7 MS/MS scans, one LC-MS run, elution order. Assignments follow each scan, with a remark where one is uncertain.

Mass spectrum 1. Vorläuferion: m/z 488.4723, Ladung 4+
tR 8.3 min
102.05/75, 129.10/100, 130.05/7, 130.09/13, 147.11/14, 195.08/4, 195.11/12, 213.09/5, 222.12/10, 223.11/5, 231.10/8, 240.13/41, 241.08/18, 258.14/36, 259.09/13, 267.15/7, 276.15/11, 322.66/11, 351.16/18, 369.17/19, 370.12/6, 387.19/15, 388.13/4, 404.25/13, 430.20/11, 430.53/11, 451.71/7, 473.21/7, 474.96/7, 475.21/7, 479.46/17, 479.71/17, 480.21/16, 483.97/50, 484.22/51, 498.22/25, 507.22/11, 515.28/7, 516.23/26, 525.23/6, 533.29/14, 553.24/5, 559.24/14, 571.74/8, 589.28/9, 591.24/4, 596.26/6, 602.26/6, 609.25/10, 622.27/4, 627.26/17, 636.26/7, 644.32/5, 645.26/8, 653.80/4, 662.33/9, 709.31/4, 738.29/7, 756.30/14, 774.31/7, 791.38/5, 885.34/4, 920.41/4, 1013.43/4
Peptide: EEEKEKSDQNANTNDAK with an M+1 precursor (0.90)
Modified residues: none
Matched intensity: 51%
Source protein: Arginine kinase-like (LOC116308988, A0A6P8J6I9)
Marked peaks:
102.05/75 <a1>, 129.10/100 <y1-H2O>, 130.05/7 <?>, 130.09/13 <y1-NH3>, 147.11/14 <y1>, 195.08/4 <?>, 195.11/12 <?>, 213.09/5 <?>, 222.12/10 <?>, 223.11/5 <?>, 231.10/8 <a2>, 240.13/41 <?>, 241.08/18 <b2-H2O>, 258.14/36 <?>, 259.09/13 <b2>, 267.15/7 <?>, 276.15/11 <?>, 322.66/11 <?>, 351.16/18 <?>, 369.17/19 <?>, 370.12/6 <b3-H2O>, 387.19/15 <b6++>, 388.13/4 <b3>, 404.25/13 <?>, 430.20/11 <?>, 430.53/11 <?>, 451.71/7 <?>, 473.21/7 <?>, 474.96/7 <?>, 475.21/7 <?>, 479.46/17 <?>, 479.71/17 <y9-NH3++>, 480.21/16 <?>, 483.97/50 <precursor-NH3++++>, 484.22/51 <precursor-NH3++++ isotope>, 498.22/25 <b4-H2O>, 507.22/11 <?>, 515.28/7 <int. EKEK>, 516.23/26 <b4>, 525.23/6 <?>, 533.29/14 <?>, 553.24/5 <?>, 559.24/14 <?>, 571.74/8 <?>, 589.28/9 <?>, 591.24/4 <?>, 596.26/6 <?>, 602.26/6 <?>, 609.25/10 <?>, 622.27/4 <?>, 627.26/17 <b5-H2O>, 636.26/7 <?>, 644.32/5 <?>, 645.26/8 <b5>, 653.80/4 <?>, 662.33/9 <?>, 709.31/4 <y13-NH3++>, 738.29/7 <?>, 756.30/14 <?>, 774.31/7 <?>, 791.38/5 <?>, 885.34/4 <?>, 920.41/4 <?>, 1013.43/4 <?>

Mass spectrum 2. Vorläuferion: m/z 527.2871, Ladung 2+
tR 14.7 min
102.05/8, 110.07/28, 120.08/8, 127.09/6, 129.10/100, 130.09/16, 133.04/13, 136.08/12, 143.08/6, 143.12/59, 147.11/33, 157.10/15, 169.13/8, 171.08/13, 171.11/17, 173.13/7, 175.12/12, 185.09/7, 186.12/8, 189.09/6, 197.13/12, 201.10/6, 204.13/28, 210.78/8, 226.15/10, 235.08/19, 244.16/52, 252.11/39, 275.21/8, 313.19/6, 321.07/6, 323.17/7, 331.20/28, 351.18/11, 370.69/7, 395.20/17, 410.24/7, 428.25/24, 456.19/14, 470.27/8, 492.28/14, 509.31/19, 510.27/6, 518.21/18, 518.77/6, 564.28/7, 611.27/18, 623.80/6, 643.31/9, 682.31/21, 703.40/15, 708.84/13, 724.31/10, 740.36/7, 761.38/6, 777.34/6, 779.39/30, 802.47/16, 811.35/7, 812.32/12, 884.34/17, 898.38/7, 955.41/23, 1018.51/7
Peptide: NHVADELKK (0.99)
Modified residues: none
Error: -1.7 ppm
Matched intensity: 31%
Source protein: Cytosolic non-specific dipeptidase-like isoform X1 (LOC116307316, A0A6P8J1E9)
Marked peaks:
102.05/8 <Imm-E>, 110.07/28 <Imm-H>, 120.08/8 <?>, 127.09/6 <?>, 129.10/100 <y1-H2O>, 130.09/16 <y1-NH3>, 133.04/13 <?>, 136.08/12 <?>, 143.08/6 <?>, 143.12/59 <?>, 147.11/33 <y1>, 157.10/15 <?>, 169.13/8 <?>, 171.08/13 <?>, 171.11/17 <?>, 173.13/7 <?>, 175.12/12 <?>, 185.09/7 <?>, 186.12/8 <?>, 189.09/6 <?>, 197.13/12 <?>, 201.10/6 <?>, 204.13/28 <?>, 210.78/8 <?>, 226.15/10 <?>, 235.08/19 <b2-NH3>, 244.16/52 <?>, 252.11/39 <b2>, 275.21/8 <y2>, 313.19/6 <?>, 321.07/6 <?>, 323.17/7 <?>, 331.20/28 <?>, 351.18/11 <b3>, 370.69/7 <?>, 395.20/17 <?>, 410.24/7 <?>, 428.25/24 <?>, 456.19/14 <?>, 470.27/8 <y8++>, 492.28/14 <?>, 509.31/19 <?>, 510.27/6 <?>, 518.21/18 <?>, 518.77/6 <precursor-NH3++>, 564.28/7 <?>, 611.27/18 <?>, 623.80/6 <?>, 643.31/9 <?>, 682.31/21 <?>, 703.40/15 <y6>, 708.84/13 <?>, 724.31/10 <?>, 740.36/7 <?>, 761.38/6 <?>, 777.34/6 <?>, 779.39/30 <?>, 802.47/16 <y7>, 811.35/7 <?>, 812.32/12 <?>, 884.34/17 <?>, 898.38/7 <?>, 955.41/23 <?>, 1018.51/7 <?>

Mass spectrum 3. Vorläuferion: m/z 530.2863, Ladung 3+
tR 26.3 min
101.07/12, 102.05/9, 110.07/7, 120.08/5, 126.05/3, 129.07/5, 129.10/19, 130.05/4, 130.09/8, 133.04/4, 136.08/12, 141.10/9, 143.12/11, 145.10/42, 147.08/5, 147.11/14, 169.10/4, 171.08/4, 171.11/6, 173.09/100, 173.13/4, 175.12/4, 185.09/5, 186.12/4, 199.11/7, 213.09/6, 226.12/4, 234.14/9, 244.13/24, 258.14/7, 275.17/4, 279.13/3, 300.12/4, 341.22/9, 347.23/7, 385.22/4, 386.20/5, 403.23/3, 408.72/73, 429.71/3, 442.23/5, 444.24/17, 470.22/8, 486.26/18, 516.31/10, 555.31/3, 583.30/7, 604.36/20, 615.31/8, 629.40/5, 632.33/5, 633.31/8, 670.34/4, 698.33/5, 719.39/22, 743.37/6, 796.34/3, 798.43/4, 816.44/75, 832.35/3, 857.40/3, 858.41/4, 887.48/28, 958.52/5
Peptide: RLTDEQNTLLQQK with an M+2 precursor (0.90)
Modified residues: none
Matched intensity: 19%
Source protein: GRIP and coiled-coil domain-containing protein 2-like (LOC116301995, A0A6P8IJG5)
Marked peaks:
101.07/12 <Imm-Q>, 102.05/9 <Imm-E>, 110.07/7 <?>, 120.08/5 <?>, 126.05/3 <?>, 129.07/5 <?>, 129.10/19 <y1-H2O>, 130.05/4 <?>, 130.09/8 <y1-NH3>, 133.04/4 <?>, 136.08/12 <?>, 141.10/9 <?>, 143.12/11 <?>, 145.10/42 <?>, 147.08/5 <?>, 147.11/14 <y1>, 169.10/4 <?>, 171.08/4 <?>, 171.11/6 <?>, 173.09/100 <?>, 173.13/4 <?>, 175.12/4 <?>, 185.09/5 <?>, 186.12/4 <b3++>, 199.11/7 <?>, 213.09/6 <?>, 226.12/4 <?>, 234.14/9 <?>, 244.13/24 <?>, 258.14/7 <y2-NH3>, 275.17/4 <y2>, 279.13/3 <?>, 300.12/4 <?>, 341.22/9 <?>, 347.23/7 <?>, 385.22/4 <y3-H2O>, 386.20/5 <y3-NH3>, 403.23/3 <y3>, 408.72/73 <?>, 429.71/3 <?>, 442.23/5 <?>, 444.24/17 <?>, 470.22/8 <?>, 486.26/18 <b4>, 516.31/10 <y4>, 555.31/3 <?>, 583.30/7 <?>, 604.36/20 <?>, 615.31/8 <b5>, 629.40/5 <y5>, 632.33/5 <?>, 633.31/8 <?>, 670.34/4 <?>, 698.33/5 <?>, 719.39/22 <?>, 743.37/6 <b6>, 796.34/3 <?>, 798.43/4 <?>, 816.44/75 <?>, 832.35/3 <?>, 857.40/3 <b7>, 858.41/4 <b7 isotope>, 887.48/28 <?>, 958.52/5 <?>

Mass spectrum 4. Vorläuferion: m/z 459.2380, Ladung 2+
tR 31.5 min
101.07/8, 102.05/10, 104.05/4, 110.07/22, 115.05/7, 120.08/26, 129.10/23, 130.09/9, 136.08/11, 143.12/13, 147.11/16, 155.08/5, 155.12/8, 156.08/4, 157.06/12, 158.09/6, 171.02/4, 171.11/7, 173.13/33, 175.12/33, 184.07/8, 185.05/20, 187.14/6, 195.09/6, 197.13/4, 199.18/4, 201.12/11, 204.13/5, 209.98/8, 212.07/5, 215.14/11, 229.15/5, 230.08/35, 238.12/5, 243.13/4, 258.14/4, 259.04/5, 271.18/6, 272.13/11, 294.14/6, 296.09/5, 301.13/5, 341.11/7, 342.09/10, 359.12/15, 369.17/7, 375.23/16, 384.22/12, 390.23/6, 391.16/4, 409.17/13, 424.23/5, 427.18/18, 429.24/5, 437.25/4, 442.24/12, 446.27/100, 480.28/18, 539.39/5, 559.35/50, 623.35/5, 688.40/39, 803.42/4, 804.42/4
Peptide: NN[Deamidated]EIASLR (0.85); alternatively N[Deamidated]NEIASLR (0.10)
The site of the modification is ambiguous.
Modified residues: deamidation on N2
Error: +0.0 ppm
Matched intensity: 50%
Source protein: Major antigen-like (LOC116302485, A0A6P8ILG1)
Marked peaks under the best match:
101.07/8 <?>, 102.05/10 <Imm-E>, 104.05/4 <?>, 110.07/22 <?>, 115.05/7 <?>, 120.08/26 <?>, 129.10/23 <?>, 130.09/9 <?>, 136.08/11 <?>, 143.12/13 <?>, 147.11/16 <?>, 155.08/5 <?>, 155.12/8 <?>, 156.08/4 <?>, 157.06/12 <?>, 158.09/6 <y1-NH3>, 171.02/4 <?>, 171.11/7 <?>, 173.13/33 <int. SL-CO>, 175.12/33 <y1>, 184.07/8 <?>, 185.05/20 <?>, 187.14/6 <?>, 195.09/6 <?>, 197.13/4 <?>, 199.18/4 <?>, 201.12/11 <int. SL>, 204.13/5 <?>, 209.98/8 <?>, 212.07/5 <b2-H2O>, 215.14/11 <int. EI-CO>, 229.15/5 <?>, 230.08/35 <b2>, 238.12/5 <?>, 243.13/4 <int. EI>, 258.14/4 <?>, 259.04/5 <?>, 271.18/6 <y2-NH3>, 272.13/11 <?>, 294.14/6 <?>, 296.09/5 <?>, 301.13/5 <?>, 341.11/7 <b3-H2O>, 342.09/10 <b3-NH3>, 359.12/15 <b3>, 369.17/7 <?>, 375.23/16 <y3>, 384.22/12 <?>, 390.23/6 <?>, 391.16/4 <?>, 409.17/13 <?>, 424.23/5 <?>, 427.18/18 <?>, 429.24/5 <y4-NH3>, 437.25/4 <?>, 442.24/12 <?>, 446.27/100 <y4>, 480.28/18 <?>, 539.39/5 <?>, 559.35/50 <y5>, 623.35/5 <?>, 688.40/39 <y6>, 803.42/4 <y7>, 804.42/4 <?>

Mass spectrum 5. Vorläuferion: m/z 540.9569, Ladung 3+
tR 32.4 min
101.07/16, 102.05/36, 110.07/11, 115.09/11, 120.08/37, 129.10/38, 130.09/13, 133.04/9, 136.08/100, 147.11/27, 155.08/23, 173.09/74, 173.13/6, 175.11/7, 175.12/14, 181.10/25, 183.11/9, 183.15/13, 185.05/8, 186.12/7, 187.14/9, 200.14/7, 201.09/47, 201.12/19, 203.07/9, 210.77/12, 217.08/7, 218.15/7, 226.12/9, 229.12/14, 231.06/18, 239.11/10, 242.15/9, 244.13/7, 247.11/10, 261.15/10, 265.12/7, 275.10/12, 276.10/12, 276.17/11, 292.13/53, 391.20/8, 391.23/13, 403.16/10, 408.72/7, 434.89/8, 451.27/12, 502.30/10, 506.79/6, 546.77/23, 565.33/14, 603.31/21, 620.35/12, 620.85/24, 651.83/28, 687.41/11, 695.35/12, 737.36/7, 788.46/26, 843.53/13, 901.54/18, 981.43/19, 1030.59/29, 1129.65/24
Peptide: AEYQVEITK[Carbamidomethyl]LQNK (0.90)
Modified residues: carbamidomethylation on K9
Error: -1.9 ppm
Matched intensity: 58%
Source protein: Major antigen-like (LOC116302485, A0A6P8ILG1)
Marked peaks:
101.07/16 <Imm-Q>, 102.05/36 <Imm-E>, 110.07/11 <?>, 115.09/11 <?>, 120.08/37 <?>, 129.10/38 <y1-H2O>, 130.09/13 <y1-NH3>, 133.04/9 <?>, 136.08/100 <Imm-Y>, 147.11/27 <y1>, 155.08/23 <?>, 173.09/74 <a2>, 173.13/6 <?>, 175.11/7 <?>, 175.12/14 <?>, 181.10/25 <?>, 183.11/9 <?>, 183.15/13 <?>, 185.05/8 <?>, 186.12/7 <?>, 187.14/9 <?>, 200.14/7 <?>, 201.09/47 <b2>, 201.12/19 <int. VE-CO>, 203.07/9 <?>, 210.77/12 <?>, 217.08/7 <?>, 218.15/7 <?>, 226.12/9 <?>, 229.12/14 <int. VE>, 231.06/18 <?>, 239.11/10 <?>, 242.15/9 <int. LQ>, 244.13/7 <y2-NH3>, 247.11/10 <?>, 261.15/10 <y2>, 265.12/7 <?>, 275.10/12 <?>, 276.10/12 <?>, 276.17/11 <?>, 292.13/53 <int. YQ>, 391.20/8 <int. YQV>, 391.23/13 <?>, 403.16/10 <?>, 408.72/7 <?>, 434.89/8 <?>, 451.27/12 <y7++>, 502.30/10 <y4>, 506.79/6 <y8-H2O++>, 546.77/23 <?>, 565.33/14 <y9++>, 603.31/21 <?>, 620.35/12 <y10-H2O++>, 620.85/24 <y10-NH3++>, 651.83/28 <?>, 687.41/11 <y5>, 695.35/12 <?>, 737.36/7 <?>, 788.46/26 <y6>, 843.53/13 <?>, 901.54/18 <y7>, 981.43/19 <?>, 1030.59/29 <y8>, 1129.65/24 <y9>

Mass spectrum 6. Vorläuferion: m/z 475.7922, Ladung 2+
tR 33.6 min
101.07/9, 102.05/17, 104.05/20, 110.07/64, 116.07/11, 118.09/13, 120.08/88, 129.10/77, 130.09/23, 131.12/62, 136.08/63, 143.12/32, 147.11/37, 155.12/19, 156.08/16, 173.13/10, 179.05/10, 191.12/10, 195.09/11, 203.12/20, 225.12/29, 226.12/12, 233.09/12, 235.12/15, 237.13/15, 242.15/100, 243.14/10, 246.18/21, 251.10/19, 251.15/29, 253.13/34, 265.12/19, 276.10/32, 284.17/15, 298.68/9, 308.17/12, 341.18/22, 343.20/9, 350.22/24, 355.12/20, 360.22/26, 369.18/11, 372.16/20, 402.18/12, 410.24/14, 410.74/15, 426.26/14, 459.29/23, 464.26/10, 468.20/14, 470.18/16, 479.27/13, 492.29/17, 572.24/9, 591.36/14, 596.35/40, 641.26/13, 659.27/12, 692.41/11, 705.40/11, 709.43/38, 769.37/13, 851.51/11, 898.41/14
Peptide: LQIHVNKV (0.99)
Modified residues: none
Error: -1.1 ppm
Matched intensity: 34%
Source protein: DELTA-actitoxin-Afr1c (A0A515MEN7)
Marked peaks:
101.07/9 <Imm-Q>, 102.05/17 <?>, 104.05/20 <?>, 110.07/64 <Imm-H>, 116.07/11 <?>, 118.09/13 <y1>, 120.08/88 <?>, 129.10/77 <?>, 130.09/23 <?>, 131.12/62 <?>, 136.08/63 <?>, 143.12/32 <?>, 147.11/37 <?>, 155.12/19 <?>, 156.08/16 <?>, 173.13/10 <?>, 179.05/10 <?>, 191.12/10 <?>, 195.09/11 <?>, 203.12/20 <?>, 225.12/29 <b2-NH3>, 226.12/12 <?>, 233.09/12 <?>, 235.12/15 <?>, 237.13/15 <?>, 242.15/100 <b2>, 243.14/10 <?>, 246.18/21 <y2>, 251.10/19 <?>, 251.15/29 <?>, 253.13/34 <?>, 265.12/19 <?>, 276.10/32 <?>, 284.17/15 <?>, 298.68/9 <y5++>, 308.17/12 <?>, 341.18/22 <?>, 343.20/9 <y3-NH3>, 350.22/24 <int. IHV>, 355.12/20 <?>, 360.22/26 <y3>, 369.18/11 <?>, 372.16/20 <?>, 402.18/12 <?>, 410.24/14 <?>, 410.74/15 <y7-NH3++>, 426.26/14 <?>, 459.29/23 <y4>, 464.26/10 <int. IHVN>, 468.20/14 <?>, 470.18/16 <?>, 479.27/13 <int. HVNK>, 492.29/17 <b4>, 572.24/9 <?>, 591.36/14 <b5>, 596.35/40 <y5>, 641.26/13 <?>, 659.27/12 <?>, 692.41/11 <y6-NH3>, 705.40/11 <b6>, 709.43/38 <y6>, 769.37/13 <?>, 851.51/11 <?>, 898.41/14 <?>

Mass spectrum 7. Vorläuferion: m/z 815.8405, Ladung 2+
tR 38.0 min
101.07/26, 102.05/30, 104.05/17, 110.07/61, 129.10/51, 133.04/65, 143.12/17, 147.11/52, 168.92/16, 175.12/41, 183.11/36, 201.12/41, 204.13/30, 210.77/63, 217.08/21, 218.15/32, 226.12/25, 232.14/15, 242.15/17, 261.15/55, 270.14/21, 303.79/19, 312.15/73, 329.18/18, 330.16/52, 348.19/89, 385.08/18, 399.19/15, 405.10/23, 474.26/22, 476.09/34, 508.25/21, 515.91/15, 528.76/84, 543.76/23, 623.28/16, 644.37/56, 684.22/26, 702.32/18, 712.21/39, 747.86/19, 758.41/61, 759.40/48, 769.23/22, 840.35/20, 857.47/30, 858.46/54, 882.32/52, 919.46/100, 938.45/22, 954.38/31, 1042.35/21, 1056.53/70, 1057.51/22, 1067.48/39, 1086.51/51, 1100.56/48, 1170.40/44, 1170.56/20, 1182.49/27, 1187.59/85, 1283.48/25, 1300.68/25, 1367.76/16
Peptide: C[Pyro-carbamidomethyl]DGC[Carbamidomethyl]VHGLC[Carbamidomethyl]QISGGK (0.70); alternatively other (0.30)
Marked peaks:
101.07/26 <Imm-Q>, 102.05/30 <?>, 104.05/17 <?>, 110.07/61 <Imm-H>, 129.10/51 <y1-H2O>, 133.04/65 <Imm-C(cam)>, 143.12/17 <?>, 147.11/52 <y1>, 168.92/16 <?>, 175.12/41 <?>, 183.11/36 <?>, 201.12/41 <?>, 204.13/30 <y2>, 210.77/63 <?>, 217.08/21 <?>, 218.15/32 <?>, 226.12/25 <?>, 232.14/15 <?>, 242.15/17 <?>, 261.15/55 <y3>, 270.14/21 <?>, 303.79/19 <?>, 312.15/73 <?>, 329.18/18 <int. QIS>, 330.16/52 <?>, 348.19/89 <y4>, 385.08/18 <?>, 399.19/15 <?>, 405.10/23 <?>, 474.26/22 <?>, 476.09/34 <b4>, 508.25/21 <?>, 515.91/15 <?>, 528.76/84 <y10++>, 543.76/23 <?>, 623.28/16 <?>, 644.37/56 <?>, 684.22/26 <a6>, 702.32/18 <?>, 712.21/39 <b6>, 747.86/19 <?>, 758.41/61 <?>, 759.40/48 <?>, 769.23/22 <b7>, 840.35/20 <?>, 857.47/30 <?>, 858.46/54 <?>, 882.32/52 <b8>, 919.46/100 <y9>, 938.45/22 <?>, 954.38/31 <?>, 1042.35/21 <b9>, 1056.53/70 <y10>, 1057.51/22 <?>, 1067.48/39 <?>, 1086.51/51 <?>, 1100.56/48 <?>, 1170.40/44 <b10>, 1170.56/20 <?>, 1182.49/27 <?>, 1187.59/85 <?>, 1283.48/25 <b11>, 1300.68/25 <?>, 1367.76/16 <?>

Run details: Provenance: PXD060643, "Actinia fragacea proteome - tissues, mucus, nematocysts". Source species: Actinia fragacea. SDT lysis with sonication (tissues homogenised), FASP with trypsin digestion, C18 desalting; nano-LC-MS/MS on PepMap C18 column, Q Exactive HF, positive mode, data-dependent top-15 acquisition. Recorded for this sample: extract: SDT buffer protein extract, trypsin digest. Protease used: trypsin. These are HCD spectra acquired on Q Exactive HF.